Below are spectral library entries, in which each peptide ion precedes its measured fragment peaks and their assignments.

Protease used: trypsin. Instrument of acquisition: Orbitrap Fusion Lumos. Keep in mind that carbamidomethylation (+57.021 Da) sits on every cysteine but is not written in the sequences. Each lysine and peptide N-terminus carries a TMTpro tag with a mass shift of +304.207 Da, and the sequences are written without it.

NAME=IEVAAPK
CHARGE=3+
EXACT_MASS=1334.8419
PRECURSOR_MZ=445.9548
m/z=149.045 rel_int=61
m/z=167.055 rel_int=95
m/z=168.055 rel_int=32
m/z=223.063 rel_int=16
m/z=224.064 rel_int=16
m/z=225.042 rel_int=34
m/z=226.042 rel_int=26
m/z=226.118 rel_int=14
m/z=226.816 rel_int=39
m/z=226.832 rel_int=11
m/z=274.690 rel_int=121 label=y_2++
m/z=285.009 rel_int=14
m/z=286.009 rel_int=21
m/z=305.213 rel_int=27 label=whole tag
m/z=325.986 rel_int=30
m/z=341.017 rel_int=53
m/z=342.017 rel_int=172
m/z=343.996 rel_int=41
m/z=355.069 rel_int=33
m/z=356.070 rel_int=102
m/z=359.028 rel_int=315
m/z=360.028 rel_int=1000
m/z=388.287 rel_int=16
m/z=418.299 rel_int=36 label=b_1+
m/z=430.089 rel_int=29
m/z=451.319 rel_int=130 label=y_1+
m/z=547.339 rel_int=146 label=b_2+
m/z=548.374 rel_int=116 label=y_2+
m/z=566.346 rel_int=24
m/z=590.345 rel_int=11
m/z=618.413 rel_int=17 label=a_3+
m/z=646.408 rel_int=143 label=b_3+
m/z=665.414 rel_int=19
m/z=717.445 rel_int=82 label=b_4+
m/z=721.383 rel_int=11
m/z=777.442 rel_int=13
END
Confidence: almost certain, 99%

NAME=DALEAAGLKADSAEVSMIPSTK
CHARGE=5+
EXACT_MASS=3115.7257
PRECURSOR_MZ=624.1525
m/z=149.044 rel_int=79
m/z=167.055 rel_int=139
m/z=207.033 rel_int=27
m/z=221.083 rel_int=372
m/z=225.042 rel_int=422
m/z=226.821 rel_int=415
m/z=227.021 rel_int=35
m/z=239.094 rel_int=1000
m/z=281.051 rel_int=49
m/z=295.081 rel_int=35
m/z=295.102 rel_int=717
m/z=299.060 rel_int=390
m/z=302.684 rel_int=21
m/z=305.214 rel_int=38 label=whole tag
m/z=313.113 rel_int=190
m/z=355.068 rel_int=61
m/z=359.028 rel_int=38
m/z=367.206 rel_int=65
m/z=368.728 rel_int=108 label=y_4++
m/z=369.121 rel_int=441
m/z=388.286 rel_int=55
m/z=402.725 rel_int=94
m/z=420.238 rel_int=42 label=b_1+
m/z=429.086 rel_int=17
m/z=451.319 rel_int=88 label=y_1+
m/z=466.752 rel_int=43
m/z=491.274 rel_int=84 label=b_2+
m/z=493.297 rel_int=18
m/z=523.797 rel_int=18
m/z=525.297 rel_int=26 label=y_7-H2O++
m/z=552.365 rel_int=86 label=y_2+
m/z=562.353 rel_int=18
m/z=596.374 rel_int=23
m/z=603.412 rel_int=52 label=internal GLK
m/z=604.360 rel_int=102 label=b_3+
m/z=612.339 rel_int=21
m/z=619.370 rel_int=26 label=internal KAD
m/z=639.398 rel_int=67 label=y_3+
m/z=650.366 rel_int=21
m/z=674.448 rel_int=18 label=internal AGLK
m/z=700.965 rel_int=18
m/z=706.404 rel_int=19 label=internal KADS
m/z=733.401 rel_int=139 label=b_4+
m/z=736.450 rel_int=251 label=y_4+
m/z=739.444 rel_int=42 label=b_9++
m/z=774.962 rel_int=40 label=b_10++
m/z=804.439 rel_int=43 label=b_5+
m/z=832.476 rel_int=34 label=b_11++
m/z=875.476 rel_int=26 label=b_6+
m/z=911.514 rel_int=31 label=b_13++
m/z=932.499 rel_int=42 label=b_7+
m/z=976.035 rel_int=42 label=b_14++
m/z=1060.075 rel_int=40 label=b_16-H2O++
m/z=1069.078 rel_int=18 label=b_16++
m/z=1156.274 rel_int=18
m/z=1553.865 rel_int=16
m/z=1843.354 rel_int=19
m/z=2058.316 rel_int=17
m/z=2827.216 rel_int=18
m/z=2981.462 rel_int=56
m/z=2982.194 rel_int=31
END
Confidence: almost certain, 99%

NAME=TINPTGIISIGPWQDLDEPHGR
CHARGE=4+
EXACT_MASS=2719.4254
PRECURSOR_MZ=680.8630
m/z=143.118 rel_int=29 label=internal GI-CO
m/z=155.081 rel_int=65 label=internal GP
m/z=159.091 rel_int=72 label=W immonium
m/z=171.112 rel_int=86 label=internal GI
m/z=173.128 rel_int=59 label=internal IS-CO
m/z=181.097 rel_int=47
m/z=201.123 rel_int=57 label=internal IS
m/z=212.102 rel_int=67 label=internal NP
m/z=226.814 rel_int=41
m/z=226.830 rel_int=37
m/z=232.140 rel_int=88 label=y_2+
m/z=238.118 rel_int=61
m/z=256.144 rel_int=82 label=internal PW-CO
m/z=284.139 rel_int=89 label=internal PW
m/z=313.165 rel_int=38
m/z=317.197 rel_int=48
m/z=325.186 rel_int=44 label=internal INP
m/z=341.160 rel_int=64 label=internal GPW
m/z=341.217 rel_int=44
m/z=353.218 rel_int=63
m/z=371.228 rel_int=41 label=internal GIIS
m/z=384.731 rel_int=42
m/z=393.245 rel_int=78
m/z=398.729 rel_int=69
m/z=406.261 rel_int=216 label=b_1+
m/z=407.241 rel_int=193
m/z=412.198 rel_int=53 label=internal PWQ
m/z=435.753 rel_int=321
m/z=444.759 rel_int=49
m/z=466.251 rel_int=452 label=y_4+
m/z=492.294 rel_int=70
m/z=519.345 rel_int=251 label=b_2+
m/z=527.224 rel_int=48 label=internal PWQD
m/z=548.836 rel_int=44
m/z=577.283 rel_int=53 label=y_5-H2O+
m/z=583.348 rel_int=66
m/z=584.244 rel_int=39
m/z=588.365 rel_int=40
m/z=595.293 rel_int=305 label=y_5+
m/z=605.393 rel_int=58 label=a_3+
m/z=632.383 rel_int=42
m/z=633.388 rel_int=1000 label=b_3+
m/z=675.314 rel_int=146 label=y_11++
m/z=677.408 rel_int=29
m/z=695.373 rel_int=73
m/z=703.824 rel_int=186 label=y_12++
m/z=710.320 rel_int=198 label=y_6+
m/z=760.868 rel_int=31
m/z=794.436 rel_int=115
m/z=823.404 rel_int=198 label=y_7+
m/z=831.486 rel_int=73 label=b_5+
m/z=870.499 rel_int=39 label=b_6-H2O+
m/z=871.486 rel_int=49 label=b_6-NH3+
m/z=888.509 rel_int=404 label=b_6+
m/z=907.521 rel_int=55
m/z=938.430 rel_int=340 label=y_8+
m/z=1001.593 rel_int=117 label=b_7+
m/z=1036.563 rel_int=67
m/z=1048.479 rel_int=30 label=y_9-H2O+
m/z=1049.464 rel_int=105 label=y_9-NH3+
m/z=1066.488 rel_int=236 label=y_9+
m/z=1252.568 rel_int=106 label=y_10+
m/z=1349.623 rel_int=94 label=y_11+
m/z=1406.640 rel_int=179 label=y_12+
END
Confidence: almost certain, 99%